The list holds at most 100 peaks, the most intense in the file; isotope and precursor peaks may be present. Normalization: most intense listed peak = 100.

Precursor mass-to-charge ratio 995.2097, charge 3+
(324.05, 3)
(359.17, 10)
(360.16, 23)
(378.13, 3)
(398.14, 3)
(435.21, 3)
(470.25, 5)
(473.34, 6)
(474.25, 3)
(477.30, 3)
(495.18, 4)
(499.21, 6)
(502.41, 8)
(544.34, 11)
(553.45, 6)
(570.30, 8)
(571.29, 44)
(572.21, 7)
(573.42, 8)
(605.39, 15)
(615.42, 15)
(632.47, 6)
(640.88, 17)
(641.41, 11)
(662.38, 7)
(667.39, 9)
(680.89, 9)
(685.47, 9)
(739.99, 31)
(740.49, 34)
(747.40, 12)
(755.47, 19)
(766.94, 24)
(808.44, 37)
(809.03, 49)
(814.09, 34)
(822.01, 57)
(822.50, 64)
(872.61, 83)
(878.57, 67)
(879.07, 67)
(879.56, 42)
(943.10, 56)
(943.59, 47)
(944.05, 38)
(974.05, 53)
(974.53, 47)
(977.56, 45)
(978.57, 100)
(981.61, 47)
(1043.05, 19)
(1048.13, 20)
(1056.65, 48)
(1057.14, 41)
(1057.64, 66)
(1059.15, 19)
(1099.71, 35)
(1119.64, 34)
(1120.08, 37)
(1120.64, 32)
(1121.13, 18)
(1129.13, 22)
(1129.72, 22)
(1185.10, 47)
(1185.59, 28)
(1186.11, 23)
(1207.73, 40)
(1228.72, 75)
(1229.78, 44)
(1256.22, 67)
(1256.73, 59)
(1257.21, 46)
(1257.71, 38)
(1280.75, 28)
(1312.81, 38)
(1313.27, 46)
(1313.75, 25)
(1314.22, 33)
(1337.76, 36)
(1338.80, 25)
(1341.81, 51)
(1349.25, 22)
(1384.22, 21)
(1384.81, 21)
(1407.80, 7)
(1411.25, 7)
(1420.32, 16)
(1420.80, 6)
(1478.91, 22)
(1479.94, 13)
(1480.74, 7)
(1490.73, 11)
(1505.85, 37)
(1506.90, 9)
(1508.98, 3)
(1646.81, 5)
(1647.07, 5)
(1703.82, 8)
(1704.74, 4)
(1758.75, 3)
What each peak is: 360.16 = y4, 473.34 = y5 +I, 544.34 = y6 +A, 615.42 = y7 +A, 872.61 = y10 +GSI, 1099.71 = y12 +NL, 1228.72 = y13 +E, 1341.81 = y14 +I, 1478.91 = y15 +H, 739.99 = y15 2+, 1647.07 = y17 +PA, 359.17 = b3 +MAR, 571.29 = b5 +PD, 755.47 = b7 +LA, 378.13 = b7 2+, 981.61 = b9 +LI, 605.39 = b11 2+ +NN, 1280.75 = b12 +A, 640.88 = b12 2+, 1337.76 = b13 +G, 1505.85 = b15 +PA, 822.01 = b16 2+ +H, 878.57 = b17 2+ +I, 943.10 = b18 2+ +E, 1056.65 = b20 2+ +NL, 1185.10 = b23 2+ +GSI, 1256.22 = b25 2+ +AA, 1312.81 = b26 2+ +I, 1384.22 = b28 2+ +AA, 667.39 = b6-NH3 or b19 3+, 572.21 = b5 iso1, 1229.78 = y13 iso1, 1338.80 = b13 iso1, 1479.94 = y15 iso1, 1506.90 = b15 iso1
Proposed sequence: MARPDLALINNAGPAHIENLGSIAAIAAAK
P(correct): 0.99
Other contenders: none
Mods: none | Monoisotopic mass: 2982.6073 Da | Precursor error: -0.0 ppm | Explained intensity: 41% | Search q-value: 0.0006 | Source protein: UDP-N-acetylmuramoyl-tripeptide--D-alanyl-D-alanine ligase (BAE27_07655, A0A1E7YMK1) | Neutral mass: 2982.607 Da | Stretches of unproven order: M1-R3, P4-D5, L6-A7, P14-A15, N19-L20, G21-I23, A29-K30

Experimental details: Origin (species): Acidithiobacillus caldus. Part of a biomining project studying planktonic and mineral-attached (biofilm) cells of acidophilic bacteria during chalcopyrite bioleaching, alone or in combinations and inoculation orders. This dataset holds proteomes of planktonic Acidithiobacillus caldus cells. Conditions of this sample: material: planktonic cells. The digesting enzyme was trypsin. What were the spectra measured on? LTQ Orbitrap Elite. Low-resolution MS/MS; allow 0.5 m/z on fragment masses.